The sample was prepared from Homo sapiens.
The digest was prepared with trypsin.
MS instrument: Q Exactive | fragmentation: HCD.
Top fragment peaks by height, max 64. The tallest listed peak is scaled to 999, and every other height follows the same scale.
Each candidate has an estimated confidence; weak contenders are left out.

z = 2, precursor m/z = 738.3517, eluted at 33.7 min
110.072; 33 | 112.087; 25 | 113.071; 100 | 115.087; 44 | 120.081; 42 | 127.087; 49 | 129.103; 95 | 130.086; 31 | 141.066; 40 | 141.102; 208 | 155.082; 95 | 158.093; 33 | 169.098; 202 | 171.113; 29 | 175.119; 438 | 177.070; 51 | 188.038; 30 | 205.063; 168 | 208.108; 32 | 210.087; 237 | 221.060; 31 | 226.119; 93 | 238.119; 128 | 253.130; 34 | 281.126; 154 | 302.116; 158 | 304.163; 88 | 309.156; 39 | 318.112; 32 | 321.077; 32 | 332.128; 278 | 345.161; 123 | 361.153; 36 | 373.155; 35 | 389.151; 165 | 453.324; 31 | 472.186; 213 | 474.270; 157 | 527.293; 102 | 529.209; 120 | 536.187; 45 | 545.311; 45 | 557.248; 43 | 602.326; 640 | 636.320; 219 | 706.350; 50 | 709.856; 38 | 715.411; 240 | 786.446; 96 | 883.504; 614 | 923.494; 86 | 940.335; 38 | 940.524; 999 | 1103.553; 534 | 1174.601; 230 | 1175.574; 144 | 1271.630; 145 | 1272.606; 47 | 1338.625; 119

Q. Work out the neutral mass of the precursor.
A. The expression (m/z − 1.00728) × 2 evaluates to 1474.689 Da.

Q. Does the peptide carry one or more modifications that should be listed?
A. Yes, this peptide has oxidation on M1 and dioxidation on M5.

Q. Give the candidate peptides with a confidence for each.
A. M[Oxidation]GPAM[Dioxidation]GPALGAGIER 0.90

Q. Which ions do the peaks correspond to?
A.
| m/z | ion |
|---|---|
| 940.524 | y10 |
| 602.326 | y6 |
| 883.504 | y9 |
| 1103.553 | y11 |
| 175.119 | y1 |
| 332.128 | int. PAM[Dioxidation] |
| 715.411 | y7 |
| 1174.601 | y12 |
| 636.320 | y13++ |
| 472.186 | b5-CH4SO |
| 141.102 | int. PA-CO |
| 169.098 | int. PA |
| 205.063 | b2 |
| 389.151 | int. GPAM[Dioxidation] |
| 302.116 | b3 |
| 474.270 | y4 |
| 1271.630 | y13 |
| 238.119 | b3-CH4SO |
| 345.161 | a4 |
| 529.209 | b6-CH4SO |
| 527.293 | y5-H2O |
| 786.446 | y8 |
| 155.082 | int. GP |
| 226.119 | int. GPA |
| 304.163 | y2 |
| 923.494 | y10-NH3 |
| 177.070 | a2 |
| 706.350 | p-CH4SO++ |
| 127.087 | int. GP-CO |
| 536.187 | b5 |
| 545.311 | y5 |
| 141.066 | b2-CH4SO |
| 309.156 | b4-CH4SO |
| 373.155 | b4 |
| 158.093 | y1-NH3 |
| 318.112 | int. M[Dioxidation]GP |
| 221.060 | int. M[Dioxidation]G |
| 171.113 | int. LG |
| 112.087 | Imm-R-NH3 |

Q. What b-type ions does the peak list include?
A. b2, b3, b4 and b5.

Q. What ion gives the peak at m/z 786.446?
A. Ion: y8. m/z: 786.446. Corresponds to the last 8 residues (ALGAGIER), charge 1+.

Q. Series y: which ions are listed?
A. y1, y2, y4, y5, y6, y7, y8, y9, y10, y11, y12 and y13.